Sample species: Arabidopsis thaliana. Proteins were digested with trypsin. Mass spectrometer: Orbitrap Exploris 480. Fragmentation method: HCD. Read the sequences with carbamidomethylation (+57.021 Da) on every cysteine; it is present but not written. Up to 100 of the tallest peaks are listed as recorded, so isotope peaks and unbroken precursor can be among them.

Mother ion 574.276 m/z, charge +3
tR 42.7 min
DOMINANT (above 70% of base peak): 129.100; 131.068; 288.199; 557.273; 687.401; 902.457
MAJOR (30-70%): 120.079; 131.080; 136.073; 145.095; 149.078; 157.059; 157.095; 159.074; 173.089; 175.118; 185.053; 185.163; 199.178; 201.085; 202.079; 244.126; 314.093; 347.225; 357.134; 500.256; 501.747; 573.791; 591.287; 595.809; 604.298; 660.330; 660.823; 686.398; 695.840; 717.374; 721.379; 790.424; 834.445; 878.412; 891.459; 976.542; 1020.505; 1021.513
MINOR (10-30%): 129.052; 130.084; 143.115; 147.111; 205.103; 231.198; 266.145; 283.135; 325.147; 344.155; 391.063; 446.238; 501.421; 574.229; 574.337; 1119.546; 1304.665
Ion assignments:
  175.118 y1 +R
  591.287 y4 +EWT
  790.424 y6 +AK
  891.459 y7 +T
  446.238 y7++
  1020.505 y8 +E
  595.809 y10++ +AV
  660.330 y11++ +E
  695.840 y12++ +A
  202.079 b2 +SN
  501.747 y8-H2O++
  185.053 b2-NH3
  314.093 b3-NH3
  1021.513 y8 isotope
Best hit: SNEAEAVETAKEWTR
Estimated confidence: 99%
Formula: C72H113N21O28
Calculated mass: 1719.8064 Da
Explained intensity: 23%
Backbone bonds with an ion: 9 of 14
Measured neutral mass: 1719.806 Da
Order taken from the database: S1-N2, A6-V7, A10-K11, E12-T14